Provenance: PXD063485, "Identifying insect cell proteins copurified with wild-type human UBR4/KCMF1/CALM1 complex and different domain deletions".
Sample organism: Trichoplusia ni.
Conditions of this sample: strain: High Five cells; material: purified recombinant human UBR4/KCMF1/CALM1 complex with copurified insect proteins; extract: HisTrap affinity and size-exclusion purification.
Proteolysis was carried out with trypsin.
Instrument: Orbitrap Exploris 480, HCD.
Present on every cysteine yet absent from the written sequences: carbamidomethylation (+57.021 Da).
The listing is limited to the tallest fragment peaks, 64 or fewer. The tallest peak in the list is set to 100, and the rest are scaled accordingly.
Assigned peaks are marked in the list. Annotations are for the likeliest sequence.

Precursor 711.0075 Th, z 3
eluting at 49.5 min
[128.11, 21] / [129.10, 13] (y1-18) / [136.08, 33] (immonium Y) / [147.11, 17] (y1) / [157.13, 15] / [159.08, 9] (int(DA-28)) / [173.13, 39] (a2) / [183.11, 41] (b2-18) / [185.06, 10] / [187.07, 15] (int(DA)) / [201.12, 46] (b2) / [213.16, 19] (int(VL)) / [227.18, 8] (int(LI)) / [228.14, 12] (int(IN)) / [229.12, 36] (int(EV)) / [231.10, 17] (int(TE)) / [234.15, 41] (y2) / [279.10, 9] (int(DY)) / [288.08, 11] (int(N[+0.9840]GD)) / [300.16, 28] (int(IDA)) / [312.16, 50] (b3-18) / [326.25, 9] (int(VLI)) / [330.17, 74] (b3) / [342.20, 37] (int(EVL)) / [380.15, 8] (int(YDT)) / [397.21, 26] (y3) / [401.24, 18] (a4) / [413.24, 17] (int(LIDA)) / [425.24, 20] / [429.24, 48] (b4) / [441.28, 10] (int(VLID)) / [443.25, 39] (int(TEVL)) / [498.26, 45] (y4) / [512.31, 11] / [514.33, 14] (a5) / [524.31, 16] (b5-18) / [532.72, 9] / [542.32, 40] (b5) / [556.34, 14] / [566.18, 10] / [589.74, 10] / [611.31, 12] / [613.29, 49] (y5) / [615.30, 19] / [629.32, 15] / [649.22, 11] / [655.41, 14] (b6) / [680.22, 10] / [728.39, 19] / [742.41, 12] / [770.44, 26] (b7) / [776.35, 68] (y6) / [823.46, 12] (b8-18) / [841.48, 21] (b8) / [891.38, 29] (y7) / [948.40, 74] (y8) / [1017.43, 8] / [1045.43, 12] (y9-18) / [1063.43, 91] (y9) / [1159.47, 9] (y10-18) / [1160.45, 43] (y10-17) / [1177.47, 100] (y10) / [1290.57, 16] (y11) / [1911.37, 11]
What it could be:
1. VTEVLIDAINN[+0.9840]GDYDTYSK: 99%
Calculated mass: 2130.0005 Da
Precursor mass error: +0.1 ppm
Explained intensity: 86%
Backbone bonds with an ion: 17 of 18
Protein match: calcium/calmodulin-dependent protein kinase (LOC113502491, A0A7E5WIA4)
Protein positions: 395-413
Organism: Trichoplusia ni
Residues the ladder does not order: V1-T2